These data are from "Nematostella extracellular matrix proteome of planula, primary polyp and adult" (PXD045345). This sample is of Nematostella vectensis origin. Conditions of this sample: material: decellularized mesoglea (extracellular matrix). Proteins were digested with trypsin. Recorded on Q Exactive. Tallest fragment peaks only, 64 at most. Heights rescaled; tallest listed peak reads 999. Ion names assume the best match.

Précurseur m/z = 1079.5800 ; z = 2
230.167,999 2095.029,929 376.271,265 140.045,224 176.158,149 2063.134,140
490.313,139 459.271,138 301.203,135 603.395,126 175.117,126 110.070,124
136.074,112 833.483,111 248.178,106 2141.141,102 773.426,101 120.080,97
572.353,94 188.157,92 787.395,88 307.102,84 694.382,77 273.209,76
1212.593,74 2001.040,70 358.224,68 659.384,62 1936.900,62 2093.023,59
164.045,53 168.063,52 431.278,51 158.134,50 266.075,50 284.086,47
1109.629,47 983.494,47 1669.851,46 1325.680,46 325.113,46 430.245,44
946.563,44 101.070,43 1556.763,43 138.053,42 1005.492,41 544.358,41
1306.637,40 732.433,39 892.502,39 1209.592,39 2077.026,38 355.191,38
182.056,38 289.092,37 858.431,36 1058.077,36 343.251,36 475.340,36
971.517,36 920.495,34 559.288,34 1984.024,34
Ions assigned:
| m/z | ion |
|---|---|
| 376.271 | y1 +K[TMT6plex] |
| 490.313 | y2 +N |
| 603.395 | y3 +L |
| 732.433 | y4 +E |
| 833.483 | y5 +T |
| 946.563 | y6 +L |
| 1109.629 | y7 +Y |
| 301.203 | b1 +[TMT6plex]-A |
| 358.224 | b2 +G |
| 459.271 | b3 +T |
| 572.353 | b4 +L |
| 659.384 | b5 +S |
| 773.426 | b6 +N |
| 920.495 | b7 +F |
| 1212.593 | b9 +EY |
| 1325.680 | b10 +L |
| 273.209 | a1 |
| 431.278 | a3 |
| 544.358 | a4 |
| 892.502 | a7 |
| 120.080 | immonium F |
| 136.074 | immonium Y |
| 230.167 | cleaved tag |
Top hit: [TMT6plex]-AGTLSNFEYLTELNK[TMT6plex]
Chance of being right: 0.90
Formula: C92[13C]8H158N20[15N]2O30
Theoretical neutral mass: 2157.1723 Da
Intensity explained: 46%
Bond coverage: 14 of 14
Protein match: BEACH domain-containing protein (NEMVEDRAFT_v1g144182, A7T3B8)
Position in protein: 4-18
Observed mass: 2157.145 Da
Order not fixed by the main ion series: none